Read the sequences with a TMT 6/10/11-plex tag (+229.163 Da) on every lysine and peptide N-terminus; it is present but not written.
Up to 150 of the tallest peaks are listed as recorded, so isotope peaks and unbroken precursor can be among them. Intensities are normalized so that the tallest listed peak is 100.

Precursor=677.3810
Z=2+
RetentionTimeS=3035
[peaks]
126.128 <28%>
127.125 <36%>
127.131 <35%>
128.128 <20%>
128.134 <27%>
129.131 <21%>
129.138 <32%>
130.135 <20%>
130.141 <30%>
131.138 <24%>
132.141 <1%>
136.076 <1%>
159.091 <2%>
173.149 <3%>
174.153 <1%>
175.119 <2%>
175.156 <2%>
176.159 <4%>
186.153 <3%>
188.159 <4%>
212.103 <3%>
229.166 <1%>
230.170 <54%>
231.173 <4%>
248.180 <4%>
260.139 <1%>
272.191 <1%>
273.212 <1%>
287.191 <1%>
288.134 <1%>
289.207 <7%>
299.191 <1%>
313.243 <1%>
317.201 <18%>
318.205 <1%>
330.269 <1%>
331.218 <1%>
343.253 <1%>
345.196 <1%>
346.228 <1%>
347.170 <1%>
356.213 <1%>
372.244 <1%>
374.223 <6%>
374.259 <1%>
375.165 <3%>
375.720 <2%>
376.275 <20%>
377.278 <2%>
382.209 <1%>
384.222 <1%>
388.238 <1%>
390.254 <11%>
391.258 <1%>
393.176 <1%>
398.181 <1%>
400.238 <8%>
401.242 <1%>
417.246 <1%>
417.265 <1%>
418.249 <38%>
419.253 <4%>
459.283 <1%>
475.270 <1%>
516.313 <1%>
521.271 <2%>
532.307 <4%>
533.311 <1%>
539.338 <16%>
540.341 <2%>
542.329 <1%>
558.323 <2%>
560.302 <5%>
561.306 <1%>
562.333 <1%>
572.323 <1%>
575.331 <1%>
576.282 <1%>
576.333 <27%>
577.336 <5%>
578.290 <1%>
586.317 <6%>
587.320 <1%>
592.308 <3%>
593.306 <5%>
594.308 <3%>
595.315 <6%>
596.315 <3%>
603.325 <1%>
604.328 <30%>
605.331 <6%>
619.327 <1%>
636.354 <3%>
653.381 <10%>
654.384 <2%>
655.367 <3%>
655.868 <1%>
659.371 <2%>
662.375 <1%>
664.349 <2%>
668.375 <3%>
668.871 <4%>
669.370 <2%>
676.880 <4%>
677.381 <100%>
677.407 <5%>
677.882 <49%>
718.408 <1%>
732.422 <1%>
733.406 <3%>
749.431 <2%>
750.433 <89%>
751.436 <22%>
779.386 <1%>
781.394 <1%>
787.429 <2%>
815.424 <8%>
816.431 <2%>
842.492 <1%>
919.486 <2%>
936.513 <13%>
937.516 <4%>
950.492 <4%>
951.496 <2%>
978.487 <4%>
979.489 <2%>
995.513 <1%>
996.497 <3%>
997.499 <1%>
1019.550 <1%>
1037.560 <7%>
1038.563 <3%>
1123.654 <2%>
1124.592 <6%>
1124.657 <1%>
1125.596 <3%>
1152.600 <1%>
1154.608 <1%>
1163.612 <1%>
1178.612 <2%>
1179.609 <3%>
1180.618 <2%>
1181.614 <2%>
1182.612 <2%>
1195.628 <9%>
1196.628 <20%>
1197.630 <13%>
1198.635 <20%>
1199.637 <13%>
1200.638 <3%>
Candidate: STWPNYK, secure, 99%
PTMs: only the fixed ones
Calculated monoisotopic mass: 1352.7494 Da
Precursor error: -1.5 ppm
Matched intensity: 80%
Bond coverage: 6 of 6
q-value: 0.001
Order taken from the database: none
Explained peaks:
| m/z | ion |
|---|---|
| 126.128 | tag reporter |
| 127.125 | tag reporter |
| 127.131 | tag reporter |
| 128.128 | tag reporter |
| 128.134 | tag reporter |
| 129.131 | tag reporter |
| 129.138 | tag reporter |
| 130.135 | tag reporter |
| 130.141 | tag reporter |
| 131.138 | tag reporter |
| 132.141 | tag reporter isotope |
| 136.076 | imm. Y |
| 159.091 | imm. W |
| 212.103 | int PN |
| 230.170 | cleaved tag |
| 231.173 | cleaved tag isotope |
| 260.139 | int TW-CO |
| 288.134 | int TW |
| 289.207 | a1 |
| 317.201 | b1 |
| 318.205 | b1 isotope |
| 375.165 | int PNY |
| 375.720 | y4²⁺ |
| 376.275 | y1 |
| 377.278 | y1 isotope |
| 390.254 | a2 |
| 391.258 | a2 isotope |
| 398.181 | int WPN |
| 400.238 | b2-H2O |
| 401.242 | b2-H2O isotope |
| 418.249 | b2 |
| 419.253 | b2 isotope |
| 539.338 | y2 |
| 540.341 | y2 isotope |
| 576.333 | a3 |
| 577.336 | a3 isotope |
| 586.317 | b3-H2O |
| 587.320 | b3-H2O isotope |
| 604.328 | b3 |
| 605.331 | b3 isotope |
| 636.354 | y3-NH3 |
| 653.381 | y3 |
| 654.384 | y3 isotope |
| 668.375 | precursor-H2O²⁺ |
| 668.871 | precursor-NH3²⁺ |
| 669.370 | precursor-NH3²⁺ isotope |
| 677.381 | precursor²⁺ |
| 677.882 | precursor²⁺ isotope |
| 732.422 | y4-H2O |
| 733.406 | y4-NH3 |
| 750.433 | y4 |
| 751.436 | y4 isotope |
| 787.429 | a5 |
| 815.424 | b5 |
| 816.431 | b5 isotope |
| 919.486 | y5-NH3 |
| 936.513 | y5 |
| 937.516 | y5 isotope |
| 950.492 | a6 |
| 951.496 | a6 isotope |
| 978.487 | b6 |
| 979.489 | b6 isotope |
| 1019.550 | y6-H2O |
| 1037.560 | y6 |
| 1038.563 | y6 isotope |

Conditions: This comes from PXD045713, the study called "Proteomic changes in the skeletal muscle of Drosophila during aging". Sample species: Drosophila melanogaster. Conditions of this sample: run type: fraction series; strain: w1118; material: thorax (skeletal muscle), male; mixed conditions: age 1 week and 8 weeks; fraction: 3. Enzymatic digestion was performed using trypsin. Instrument = Orbitrap Fusion; fragmentation = HCD.